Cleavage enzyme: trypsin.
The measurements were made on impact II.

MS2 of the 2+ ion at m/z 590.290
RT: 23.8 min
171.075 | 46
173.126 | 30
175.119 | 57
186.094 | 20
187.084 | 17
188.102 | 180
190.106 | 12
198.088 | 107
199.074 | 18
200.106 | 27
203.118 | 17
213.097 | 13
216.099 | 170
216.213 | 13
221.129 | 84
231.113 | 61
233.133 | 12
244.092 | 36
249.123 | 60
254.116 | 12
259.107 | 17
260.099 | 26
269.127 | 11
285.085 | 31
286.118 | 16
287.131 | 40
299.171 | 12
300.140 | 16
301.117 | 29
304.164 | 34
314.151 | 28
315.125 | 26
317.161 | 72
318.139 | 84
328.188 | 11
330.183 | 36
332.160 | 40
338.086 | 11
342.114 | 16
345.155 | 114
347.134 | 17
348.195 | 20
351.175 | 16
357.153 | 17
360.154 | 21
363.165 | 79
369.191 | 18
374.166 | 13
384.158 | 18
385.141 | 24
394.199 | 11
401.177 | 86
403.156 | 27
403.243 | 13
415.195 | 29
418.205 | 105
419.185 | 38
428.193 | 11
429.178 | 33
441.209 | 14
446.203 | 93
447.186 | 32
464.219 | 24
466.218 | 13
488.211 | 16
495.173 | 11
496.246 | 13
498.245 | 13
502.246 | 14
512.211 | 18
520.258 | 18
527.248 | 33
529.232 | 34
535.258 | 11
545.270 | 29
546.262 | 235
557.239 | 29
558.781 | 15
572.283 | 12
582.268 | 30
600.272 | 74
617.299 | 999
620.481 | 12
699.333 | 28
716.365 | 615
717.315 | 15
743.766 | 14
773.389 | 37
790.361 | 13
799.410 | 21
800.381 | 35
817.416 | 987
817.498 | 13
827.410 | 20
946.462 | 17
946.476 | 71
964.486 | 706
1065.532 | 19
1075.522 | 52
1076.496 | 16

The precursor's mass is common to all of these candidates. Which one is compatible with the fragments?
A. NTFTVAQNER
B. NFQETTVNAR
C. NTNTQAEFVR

Answer: A

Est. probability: 99%
Peak annotations: 175.12: y1+; 188.10: a2+; 198.09: b2-H2O+; 199.07: b2-NH3+; 216.10: b2+; 221.13: int. TF-CO; 231.11: int. TF-H2O; 244.09: int. NE; 249.12: int. TF; 287.13: y2-NH3+; 299.17: int. VAQ; 304.16: y2+; 345.16: b3-H2O+; 363.17: b3+; 401.18: y3-NH3+; 418.21: y3+; 446.20: b4-H2O+; 447.19: b4-NH3+; 464.22: b4+; 529.23: y4-NH3+; 545.27: b5-H2O+; 546.26: y4+; 600.27: y5-NH3+; 617.30: y5+; 699.33: y6-NH3+; 716.37: y6+; 799.41: y7-H2O+; 800.38: y7-NH3+; 817.42: y7+; 946.48: y8-H2O+; 964.49: y8+; 1065.53: y9+